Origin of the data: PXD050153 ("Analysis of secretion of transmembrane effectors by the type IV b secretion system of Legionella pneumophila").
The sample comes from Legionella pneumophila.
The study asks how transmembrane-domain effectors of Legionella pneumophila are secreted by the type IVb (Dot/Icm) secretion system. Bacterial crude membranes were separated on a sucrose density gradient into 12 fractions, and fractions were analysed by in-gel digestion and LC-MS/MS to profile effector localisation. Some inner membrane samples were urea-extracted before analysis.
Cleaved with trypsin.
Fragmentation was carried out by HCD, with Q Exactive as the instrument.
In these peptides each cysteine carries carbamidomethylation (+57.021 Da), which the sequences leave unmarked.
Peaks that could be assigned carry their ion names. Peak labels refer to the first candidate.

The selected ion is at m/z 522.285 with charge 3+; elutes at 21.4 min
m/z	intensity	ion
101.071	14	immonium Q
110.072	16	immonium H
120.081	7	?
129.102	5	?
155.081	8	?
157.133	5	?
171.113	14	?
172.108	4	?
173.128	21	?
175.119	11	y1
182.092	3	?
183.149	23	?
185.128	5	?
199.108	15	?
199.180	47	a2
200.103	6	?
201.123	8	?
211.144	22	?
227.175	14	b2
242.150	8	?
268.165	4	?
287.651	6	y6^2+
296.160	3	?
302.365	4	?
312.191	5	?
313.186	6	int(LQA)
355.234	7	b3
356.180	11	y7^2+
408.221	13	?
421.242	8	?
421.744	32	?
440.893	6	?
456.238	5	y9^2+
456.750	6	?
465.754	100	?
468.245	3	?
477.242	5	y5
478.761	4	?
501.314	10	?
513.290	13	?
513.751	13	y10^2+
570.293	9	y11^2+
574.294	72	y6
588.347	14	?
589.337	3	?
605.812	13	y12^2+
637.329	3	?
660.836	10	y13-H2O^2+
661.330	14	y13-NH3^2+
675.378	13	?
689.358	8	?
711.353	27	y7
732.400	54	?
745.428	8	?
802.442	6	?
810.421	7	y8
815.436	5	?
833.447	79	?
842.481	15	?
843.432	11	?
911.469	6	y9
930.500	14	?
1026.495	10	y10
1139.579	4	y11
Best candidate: LLQAIDTVHPGSASR, near certain
Chemical formula: C67H113N21O22; Calculated monoisotopic mass: 1563.8369 Da; Backbone bonds with an ion: 10 of 14; Source protein: Type 4 adapter protein IcmW (icmW, Q5ZS31); Protein positions: 85-99; Measured neutral mass: 1563.833 Da; Order taken from the database: G11-S14